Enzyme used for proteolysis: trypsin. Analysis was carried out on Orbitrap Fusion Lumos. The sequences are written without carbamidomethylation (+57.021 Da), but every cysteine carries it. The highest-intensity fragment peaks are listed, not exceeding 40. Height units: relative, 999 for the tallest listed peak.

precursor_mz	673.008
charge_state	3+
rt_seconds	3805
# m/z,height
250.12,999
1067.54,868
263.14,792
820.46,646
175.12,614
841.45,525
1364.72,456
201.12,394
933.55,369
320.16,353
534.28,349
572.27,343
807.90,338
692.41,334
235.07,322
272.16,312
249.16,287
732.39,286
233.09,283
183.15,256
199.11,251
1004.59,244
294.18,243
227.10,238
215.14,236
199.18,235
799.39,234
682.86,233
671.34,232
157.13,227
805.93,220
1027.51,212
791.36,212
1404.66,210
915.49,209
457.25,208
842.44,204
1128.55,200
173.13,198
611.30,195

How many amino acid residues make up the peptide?
Peptide length = 18 residues.

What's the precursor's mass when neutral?
It is 2016.002 Da, since (m/z − 1.00728) × 3 gives that value.

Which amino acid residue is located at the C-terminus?
R (arginine).

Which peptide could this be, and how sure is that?
M[+15.9949]SATFVGN[+0.9840]STAIQELFKR
Estimated confidence: very likely

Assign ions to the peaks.
820.46 = y6, 175.12 = y1, 1364.72 = y12, 933.55 = y7, 320.16 = int ATF, 692.41 = y5, 235.07 = b2, 732.39 = y13++, 1004.59 = y8, 682.86 = y12++, 805.93 = y14++

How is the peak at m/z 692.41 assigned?
m/z 692.41: y5, the last 5 residues (ELFKR), charge 1+.

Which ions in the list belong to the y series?
y1, y5, y6, y7, y8, y12, y13 and y14.

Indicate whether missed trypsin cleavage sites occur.
The enzyme failed to cut after K17, giving a count of 1.

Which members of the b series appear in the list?
b2.